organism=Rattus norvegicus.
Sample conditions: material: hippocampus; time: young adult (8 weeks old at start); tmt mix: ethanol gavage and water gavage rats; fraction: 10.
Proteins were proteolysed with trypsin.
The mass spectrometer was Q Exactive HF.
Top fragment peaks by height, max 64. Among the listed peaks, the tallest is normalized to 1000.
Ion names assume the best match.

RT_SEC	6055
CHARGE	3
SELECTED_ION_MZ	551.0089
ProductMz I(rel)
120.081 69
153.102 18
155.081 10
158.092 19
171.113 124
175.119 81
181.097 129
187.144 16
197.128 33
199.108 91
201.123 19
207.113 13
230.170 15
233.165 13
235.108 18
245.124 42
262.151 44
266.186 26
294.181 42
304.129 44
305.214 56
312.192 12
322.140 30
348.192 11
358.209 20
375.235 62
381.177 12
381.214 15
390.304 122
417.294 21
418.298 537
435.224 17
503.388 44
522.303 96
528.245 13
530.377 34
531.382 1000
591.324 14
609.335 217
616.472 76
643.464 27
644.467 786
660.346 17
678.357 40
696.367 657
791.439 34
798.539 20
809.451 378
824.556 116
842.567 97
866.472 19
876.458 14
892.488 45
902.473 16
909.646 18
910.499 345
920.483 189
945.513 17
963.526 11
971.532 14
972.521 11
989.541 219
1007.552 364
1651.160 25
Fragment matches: 120.081 is imm F; 158.092 is y1-NH3; 171.113 is internal-PT-CO; 175.119 is y1; 181.097 is internal-PT-H2O; 199.108 is internal-PT; 201.123 is internal-LS; 207.113 is internal-SF-CO; 235.108 is internal-SF; 245.124 is y2-NH3; 262.151 is y2; 294.181 is internal-LPT-H2O; 304.129 is internal-SSF-H2O; 305.214 is intact tag; 312.192 is internal-LPT; 322.140 is internal-SSF; 348.192 is internal-SFI; 358.209 is y3-NH3; 375.235 is y3; 390.304 is a1; 418.298 is b1; 435.224 is internal-LSSF; 503.388 is a2; 522.303 is y4; 531.382 is b2; 591.324 is y5-H2O; 609.335 is y5; 616.472 is a3; 644.467 is b3; 678.357 is y6-H2O; 696.367 is y6; 791.439 is y7-H2O; 809.451 is y7; 824.556 is b5-H2O; 842.567 is b5; 892.488 is y8-H2O; 910.499 is y8; 989.541 is y9-H2O; 1007.552 is y9
Leading candidate: (tmtpro)-ILLPTLSSFISR [almost certain, 99%]
Modifications: a TMTpro tag on the N-terminus; Molecular formula: C71[13C]7H132N16[15N]2O20; Precursor error: +0.5 ppm; Cleavages seen: 11 of 11; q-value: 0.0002; Organism: Rattus norvegicus; Stretches of unproven order: none